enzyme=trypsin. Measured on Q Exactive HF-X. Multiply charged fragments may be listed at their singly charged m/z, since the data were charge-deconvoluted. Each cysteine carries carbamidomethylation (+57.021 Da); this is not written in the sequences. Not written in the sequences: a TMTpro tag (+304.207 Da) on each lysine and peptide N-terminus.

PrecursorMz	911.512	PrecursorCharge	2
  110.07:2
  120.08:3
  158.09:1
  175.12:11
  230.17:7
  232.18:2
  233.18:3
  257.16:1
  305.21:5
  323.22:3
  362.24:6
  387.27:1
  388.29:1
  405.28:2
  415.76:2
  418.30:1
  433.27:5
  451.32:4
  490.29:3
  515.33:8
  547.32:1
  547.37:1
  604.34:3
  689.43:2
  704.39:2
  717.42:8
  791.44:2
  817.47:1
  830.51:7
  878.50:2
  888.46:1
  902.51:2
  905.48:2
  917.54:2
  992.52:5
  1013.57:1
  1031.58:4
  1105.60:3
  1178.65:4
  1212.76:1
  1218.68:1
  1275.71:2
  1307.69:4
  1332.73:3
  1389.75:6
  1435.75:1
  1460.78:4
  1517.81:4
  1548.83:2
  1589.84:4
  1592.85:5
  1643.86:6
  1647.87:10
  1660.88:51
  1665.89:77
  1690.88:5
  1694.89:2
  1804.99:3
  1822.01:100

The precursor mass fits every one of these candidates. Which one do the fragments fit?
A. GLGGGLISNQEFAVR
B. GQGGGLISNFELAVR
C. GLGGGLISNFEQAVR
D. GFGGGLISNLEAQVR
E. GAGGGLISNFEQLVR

Select E (GAGGGLISNFEQLVR).

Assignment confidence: confident, 99%
Ions assigned: 1822.01 -> precursor; 175.12 -> y(1); 515.33 -> y(4); 717.42 -> b(6); 830.51 -> b(7); 362.24 -> b(1); 1389.75 -> y(13); 992.52 -> y(8); 305.21 -> tag ion; 433.27 -> b(2); 1031.58 -> b(9); 1178.65 -> b(10); 1307.69 -> b(11); 1460.78 -> y(14); 1105.60 -> y(9); 604.34 -> b(5); 120.08 -> imm F; 490.29 -> b(3); 1332.73 -> y(12); 405.28 -> a(2); 917.54 -> b(8); 689.43 -> a(6); 1275.71 -> y(11); 902.51 -> precursor-H2O++; 905.48 -> y(7); 791.44 -> y(6); 1548.83 -> b(13); 1435.75 -> b(12); 888.46 -> y(7)-NH3; 547.32 -> b(4); 1013.57 -> b(9)-H2O; 257.16 -> y(2)-NH3; 158.09 -> y(1)-NH3; 1218.68 -> y(10); 387.27 -> y(3)